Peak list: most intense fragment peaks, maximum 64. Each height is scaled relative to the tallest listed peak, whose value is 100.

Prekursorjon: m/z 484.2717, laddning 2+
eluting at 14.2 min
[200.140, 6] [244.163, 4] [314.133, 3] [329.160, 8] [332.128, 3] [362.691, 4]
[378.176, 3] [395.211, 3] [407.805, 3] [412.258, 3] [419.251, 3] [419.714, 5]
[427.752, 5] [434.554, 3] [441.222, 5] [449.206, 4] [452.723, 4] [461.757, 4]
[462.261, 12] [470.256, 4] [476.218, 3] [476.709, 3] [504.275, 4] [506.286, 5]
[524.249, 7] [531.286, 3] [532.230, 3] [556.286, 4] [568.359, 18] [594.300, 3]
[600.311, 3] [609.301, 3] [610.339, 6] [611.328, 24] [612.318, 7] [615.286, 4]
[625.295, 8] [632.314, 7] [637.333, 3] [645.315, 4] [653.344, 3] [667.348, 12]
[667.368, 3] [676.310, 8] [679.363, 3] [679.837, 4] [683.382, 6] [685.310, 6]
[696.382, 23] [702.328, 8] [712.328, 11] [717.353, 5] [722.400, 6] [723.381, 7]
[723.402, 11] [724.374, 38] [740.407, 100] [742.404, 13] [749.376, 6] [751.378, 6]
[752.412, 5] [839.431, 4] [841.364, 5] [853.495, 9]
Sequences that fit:
* (cam)-GLGDRPAPK (confidence 70%)
Observed mass: 966.529 Da
Fragment annotation:
m/z 200.140: a2
m/z 244.163: y2
m/z 329.160: GDR internal
m/z 362.691: b7^2+
m/z 412.258: y4
m/z 556.286: b5
m/z 568.359: y5
m/z 653.344: b6
m/z 683.382: y6
m/z 696.382: a7
m/z 722.400: y7-18
m/z 723.381: y7-17
m/z 724.374: b7
m/z 740.407: y7
m/z 853.495: y8

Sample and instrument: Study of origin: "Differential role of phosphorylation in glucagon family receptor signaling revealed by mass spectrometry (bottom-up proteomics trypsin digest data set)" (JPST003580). The sample material stems from Homo sapiens. Sample conditions: strain: FreeStyle 293-F; material: cells; treatment: vehicle (DMSO); time: 10 min. The digest was prepared with trypsin.